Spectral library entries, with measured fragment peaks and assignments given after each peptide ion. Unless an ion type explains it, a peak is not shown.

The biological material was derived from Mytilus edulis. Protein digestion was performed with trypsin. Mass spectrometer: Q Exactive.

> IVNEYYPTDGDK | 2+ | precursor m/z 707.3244
129.102,21 <y1-H2O>
130.086,9 <y1-NH3>
136.075,21 <imm. Y>
147.112,14 <y1>
185.164,49 <a2>
213.158,20 <b2>
216.097,9 <int. NE-CO>
226.081,10 <int. NE-H2O>
244.092,20 <int. NE>
314.133,7 <int. PTD>
319.159,15 <y3>
327.201,11 <b3>
407.153,18 <int. NEY>
434.187,11 <y4>
486.178,14 <int. PTDGD>
535.234,10 <y5>
614.276,14 <y6-H2O>
632.285,100 <y6>
795.349,38 <y7>
958.410,23 <y8>
1087.447,9 <y9>
1201.495,21 <y10>
Estimated confidence: good, 90%